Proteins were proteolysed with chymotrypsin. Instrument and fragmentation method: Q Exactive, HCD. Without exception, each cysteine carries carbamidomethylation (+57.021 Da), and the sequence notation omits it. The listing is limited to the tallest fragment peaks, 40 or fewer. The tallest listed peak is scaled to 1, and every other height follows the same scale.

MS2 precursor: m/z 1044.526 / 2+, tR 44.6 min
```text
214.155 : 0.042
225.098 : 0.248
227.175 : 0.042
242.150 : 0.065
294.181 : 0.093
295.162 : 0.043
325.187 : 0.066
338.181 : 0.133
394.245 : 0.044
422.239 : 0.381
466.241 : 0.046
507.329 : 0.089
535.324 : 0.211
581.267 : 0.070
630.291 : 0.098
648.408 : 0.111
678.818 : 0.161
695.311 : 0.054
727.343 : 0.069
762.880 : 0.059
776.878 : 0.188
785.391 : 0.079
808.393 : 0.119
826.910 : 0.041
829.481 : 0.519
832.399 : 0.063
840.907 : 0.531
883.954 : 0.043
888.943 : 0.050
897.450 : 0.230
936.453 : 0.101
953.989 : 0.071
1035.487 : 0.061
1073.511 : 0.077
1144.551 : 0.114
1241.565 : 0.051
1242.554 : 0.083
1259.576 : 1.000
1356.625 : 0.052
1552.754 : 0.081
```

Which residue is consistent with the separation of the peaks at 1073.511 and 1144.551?
Gap: 71.040 | Match: alanine (A) | Residue mass: 71.037

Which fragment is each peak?
m/z 295.16: y2+
m/z 829.48: y7+
m/z 225.10: b2+
m/z 338.18: b3+
m/z 466.24: b4+
m/z 581.27: b5+
m/z 695.31: b6+
m/z 808.39: b7+
m/z 936.45: b8+
m/z 1073.51: b9+
m/z 1144.55: b10+
m/z 1259.58: b11+
m/z 630.29: b11++
m/z 1356.63: b12+
m/z 678.82: b12++
m/z 727.34: b13++
m/z 1552.75: b14+
m/z 776.88: b14++
m/z 840.91: b15++
m/z 897.45: b16++
m/z 953.99: b17++
m/z 1241.57: b11-H2O+
m/z 1242.55: b11-NH3+
m/z 832.40: b15-NH3++
m/z 888.94: b16-NH3++
m/z 214.16: internal LQ-CO
m/z 227.18: internal IL
m/z 242.15: internal LQ
m/z 294.18: internal PPV
m/z 325.19: internal PVQ
m/z 422.24: internal PPVQ
m/z 535.32: internal PPVQI
m/z 648.41: internal PPVQIL

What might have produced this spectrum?
1) SHLQDNIQHADPPVQILY (prob. 99%)

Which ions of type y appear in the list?
y2 and y7.